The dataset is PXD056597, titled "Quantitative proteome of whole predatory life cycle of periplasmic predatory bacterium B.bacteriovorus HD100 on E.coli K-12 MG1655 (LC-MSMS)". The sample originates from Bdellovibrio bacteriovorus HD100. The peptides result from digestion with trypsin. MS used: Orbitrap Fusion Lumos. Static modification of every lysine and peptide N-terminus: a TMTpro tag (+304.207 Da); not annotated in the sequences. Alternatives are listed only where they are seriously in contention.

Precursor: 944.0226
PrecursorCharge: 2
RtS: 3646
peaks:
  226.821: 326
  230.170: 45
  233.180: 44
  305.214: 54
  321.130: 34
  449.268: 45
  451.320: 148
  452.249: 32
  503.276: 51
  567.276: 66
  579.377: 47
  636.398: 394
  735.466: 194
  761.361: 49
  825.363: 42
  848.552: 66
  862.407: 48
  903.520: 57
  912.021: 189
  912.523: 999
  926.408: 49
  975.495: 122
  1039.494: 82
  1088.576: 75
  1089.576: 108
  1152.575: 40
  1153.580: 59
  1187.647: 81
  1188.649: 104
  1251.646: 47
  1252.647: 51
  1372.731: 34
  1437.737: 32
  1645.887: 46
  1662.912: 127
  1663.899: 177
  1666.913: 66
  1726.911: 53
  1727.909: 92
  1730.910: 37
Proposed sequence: M[+15.9949]DEETLIVGQK
Estimated probability: 99%
Precursor mass error: -0.5 ppm
Intensity explained: 47%
Source protein: Cytochrome c domain-containing protein (Bd1611, Q6MML6)
Position in protein: 96-106
Taxon: Bdellovibrio bacteriovorus
Stretches of unproven order: none
What each peak is: 636.398 is y_3, 735.466 is y_4, 912.021 is p-CH4SO²⁺, 451.320 is y_1, 975.495 is b_6-CH4SO, 1188.649 is b_8-CH4SO 13C, 1039.494 is b_6, 1187.647 is b_8-CH4SO, 1088.576 is b_7-CH4SO, 848.552 is y_5, 567.276 is b_2, 305.214 is intact tag, 1252.647 is b_8 13C, 503.276 is b_2-CH4SO, 761.361 is b_4-CH4SO, 926.408 is b_5, 862.407 is b_5-CH4SO, 1251.646 is b_8, 579.377 is y_2, 825.363 is b_4, 1152.575 is b_7, 1372.731 is b_10-CH4SO, 452.249 is b_1